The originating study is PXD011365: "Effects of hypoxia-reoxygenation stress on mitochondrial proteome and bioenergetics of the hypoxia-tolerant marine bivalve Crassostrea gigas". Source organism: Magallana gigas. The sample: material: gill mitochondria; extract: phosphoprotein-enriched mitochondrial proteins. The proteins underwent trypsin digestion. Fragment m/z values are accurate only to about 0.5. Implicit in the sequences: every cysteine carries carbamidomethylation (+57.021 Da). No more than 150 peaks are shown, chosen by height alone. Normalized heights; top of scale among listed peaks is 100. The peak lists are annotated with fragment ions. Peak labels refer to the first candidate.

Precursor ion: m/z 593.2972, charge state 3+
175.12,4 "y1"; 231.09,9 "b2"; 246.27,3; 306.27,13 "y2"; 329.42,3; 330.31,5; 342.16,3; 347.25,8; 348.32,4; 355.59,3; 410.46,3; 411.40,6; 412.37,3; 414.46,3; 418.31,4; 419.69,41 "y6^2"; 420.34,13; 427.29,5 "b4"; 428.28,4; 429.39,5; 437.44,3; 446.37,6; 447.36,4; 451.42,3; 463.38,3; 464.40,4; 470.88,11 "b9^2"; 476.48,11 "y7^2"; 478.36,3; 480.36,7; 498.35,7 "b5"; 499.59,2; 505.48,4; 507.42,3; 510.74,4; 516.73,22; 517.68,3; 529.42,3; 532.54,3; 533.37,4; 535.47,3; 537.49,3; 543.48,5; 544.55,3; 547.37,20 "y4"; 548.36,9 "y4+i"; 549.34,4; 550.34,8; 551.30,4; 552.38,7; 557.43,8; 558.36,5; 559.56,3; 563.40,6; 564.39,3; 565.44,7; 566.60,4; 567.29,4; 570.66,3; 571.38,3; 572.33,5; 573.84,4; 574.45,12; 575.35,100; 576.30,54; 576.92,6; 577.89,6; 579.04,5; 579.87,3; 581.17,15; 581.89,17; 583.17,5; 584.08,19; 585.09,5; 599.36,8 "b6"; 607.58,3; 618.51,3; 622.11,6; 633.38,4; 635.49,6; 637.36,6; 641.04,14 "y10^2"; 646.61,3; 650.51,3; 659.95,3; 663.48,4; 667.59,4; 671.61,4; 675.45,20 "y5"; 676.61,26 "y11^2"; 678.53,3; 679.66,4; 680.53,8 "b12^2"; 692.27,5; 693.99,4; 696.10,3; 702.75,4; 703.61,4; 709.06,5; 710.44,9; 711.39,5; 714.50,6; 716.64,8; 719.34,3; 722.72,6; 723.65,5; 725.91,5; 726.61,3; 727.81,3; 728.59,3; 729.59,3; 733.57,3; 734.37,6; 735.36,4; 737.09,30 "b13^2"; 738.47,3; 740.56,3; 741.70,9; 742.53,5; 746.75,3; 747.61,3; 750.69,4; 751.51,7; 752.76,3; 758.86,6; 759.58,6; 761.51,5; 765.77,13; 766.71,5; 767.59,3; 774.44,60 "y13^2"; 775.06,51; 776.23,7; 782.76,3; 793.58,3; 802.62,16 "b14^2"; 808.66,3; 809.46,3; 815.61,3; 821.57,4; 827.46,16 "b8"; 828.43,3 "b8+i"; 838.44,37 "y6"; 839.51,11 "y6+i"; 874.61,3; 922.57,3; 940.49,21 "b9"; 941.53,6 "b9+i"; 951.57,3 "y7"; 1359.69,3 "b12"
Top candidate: DDPVATDLIYQQIMR - near certain, 99%
Share of listed intensity explained: 34%
Backbone bonds with an ion: 11 of 14
Protein: CSN12-like protein (CGI_10015713, K1R9I0)
Protein's organism: Magallana gigas